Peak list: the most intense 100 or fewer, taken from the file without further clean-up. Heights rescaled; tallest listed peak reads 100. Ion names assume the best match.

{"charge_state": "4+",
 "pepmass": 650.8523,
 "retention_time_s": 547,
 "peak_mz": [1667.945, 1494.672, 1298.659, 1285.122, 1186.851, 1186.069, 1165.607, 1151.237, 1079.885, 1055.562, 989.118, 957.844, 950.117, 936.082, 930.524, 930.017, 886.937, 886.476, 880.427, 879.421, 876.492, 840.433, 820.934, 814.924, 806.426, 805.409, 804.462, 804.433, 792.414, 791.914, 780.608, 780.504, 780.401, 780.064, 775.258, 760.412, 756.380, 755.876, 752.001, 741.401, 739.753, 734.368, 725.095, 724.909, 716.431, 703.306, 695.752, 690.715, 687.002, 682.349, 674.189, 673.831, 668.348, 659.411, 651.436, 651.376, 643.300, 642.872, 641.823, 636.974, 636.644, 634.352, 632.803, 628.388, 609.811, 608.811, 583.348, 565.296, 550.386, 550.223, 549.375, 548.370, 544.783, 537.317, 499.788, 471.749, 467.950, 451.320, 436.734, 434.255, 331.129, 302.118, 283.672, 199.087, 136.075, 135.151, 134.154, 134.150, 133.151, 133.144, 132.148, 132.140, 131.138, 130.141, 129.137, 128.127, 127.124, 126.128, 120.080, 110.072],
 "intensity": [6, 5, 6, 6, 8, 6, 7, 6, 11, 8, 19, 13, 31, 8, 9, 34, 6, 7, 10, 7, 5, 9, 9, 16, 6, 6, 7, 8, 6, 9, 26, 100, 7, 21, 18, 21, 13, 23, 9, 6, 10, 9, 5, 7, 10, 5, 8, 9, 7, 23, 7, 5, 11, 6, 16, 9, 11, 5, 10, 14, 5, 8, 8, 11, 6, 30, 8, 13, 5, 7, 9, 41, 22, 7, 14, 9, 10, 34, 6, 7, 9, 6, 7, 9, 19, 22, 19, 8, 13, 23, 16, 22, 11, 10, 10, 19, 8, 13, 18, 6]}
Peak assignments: 451.320 [y1], 548.370 [y2], 804.433 [b4], 544.783 [b6++], 608.811 [b7++], 682.349 [b8++], 755.876 [b9++], 805.409 [b10++], 537.317 [y7-NH3++], 673.831 [b8-NH3++], 110.072 [Imm-H], 120.080 [Imm-F], 126.128 [reporter], 127.124 [reporter], 128.127 [reporter], 129.137 [reporter], 130.141 [reporter], 131.138 [reporter], 132.140 [reporter], 132.148 [reporter], 133.144 [reporter], 133.151 [reporter], 134.150 [reporter], 134.154 [reporter], 135.151 [reporter], 549.375 [y2 iso1], 756.380 [b9++ iso1]
Peptide candidates:
  (+304.21)-FTHNHFQFFVSENLPK(+304.21) (0.99)
Modifications: a TMTpro tag on the N-terminus and a TMTpro tag on K16
Elemental formula: C111[13C]14H180N26[15N]4O30
Precursor mass error: -1.2 ppm
Matched intensity: 35%
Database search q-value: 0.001
Organism: Homo sapiens
Neutral mass: 2599.380 Da
Residues whose order the peaks leave open: F1-N4, H5-F6, S11-L14

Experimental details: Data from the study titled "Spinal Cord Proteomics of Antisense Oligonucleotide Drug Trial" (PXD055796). The biological material was derived from Homo sapiens. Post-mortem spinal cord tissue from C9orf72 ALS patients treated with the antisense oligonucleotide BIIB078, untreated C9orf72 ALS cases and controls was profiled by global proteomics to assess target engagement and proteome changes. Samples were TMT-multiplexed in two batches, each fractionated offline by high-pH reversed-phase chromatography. Sample conditions: run type: fraction series; material: spinal cord tissue; extract: high-pH reversed-phase peptide fraction; fraction: 28. The protease here was trypsin. Fragmentation was carried out by HCD, with Orbitrap Astral as the instrument.